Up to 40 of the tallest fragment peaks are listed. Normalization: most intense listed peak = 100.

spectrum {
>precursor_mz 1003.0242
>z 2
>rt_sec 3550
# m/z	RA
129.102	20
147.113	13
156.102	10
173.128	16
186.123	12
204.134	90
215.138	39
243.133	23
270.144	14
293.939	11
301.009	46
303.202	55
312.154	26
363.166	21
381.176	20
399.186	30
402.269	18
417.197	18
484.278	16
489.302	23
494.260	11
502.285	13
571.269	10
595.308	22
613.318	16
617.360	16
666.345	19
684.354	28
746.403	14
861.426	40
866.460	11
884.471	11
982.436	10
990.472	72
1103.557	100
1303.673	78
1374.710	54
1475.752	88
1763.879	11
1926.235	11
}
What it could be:
#1 EISSLTAK(lac)LEDEQSVVGK 90%
Modified residues: lactylation on K8
Monoisotopic mass: 2004.0263 Da
Error: +3.8 ppm
Intensity explained: 76%
Bonds covered: 15 of 17
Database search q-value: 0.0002
Measured neutral mass: 2004.034 Da
Stretches of unproven order: E1-I2
Peak assignments:
  1103.557 y10
  204.134 y2
  1475.752 y13
  1303.673 y11
  990.472 y9
  303.202 y3
  1374.710 y12
  861.426 y8
  215.138 a2
  399.186 b4-18
  684.354 b7-18
  312.154 b3-18
  489.302 y5
  243.133 b2
  129.102 y1-18
  417.197 b4
  402.269 y4
  617.360 y6
  613.318 b6-18
  746.403 y7
  147.113 y1
  186.123 y2-18
  884.471 b8-18

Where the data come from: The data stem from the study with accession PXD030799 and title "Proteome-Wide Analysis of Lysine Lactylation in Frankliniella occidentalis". Sampled organism(s): Frankliniella sp. BIOUG14947-G11. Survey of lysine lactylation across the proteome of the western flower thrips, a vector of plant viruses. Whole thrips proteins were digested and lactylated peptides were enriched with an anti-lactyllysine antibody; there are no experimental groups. Sample conditions: material: whole insect; extract: anti-lactyllysine immunoaffinity enrichment. The digestion used trypsin. MS instrument: Q Exactive HF | fragmentation: HCD.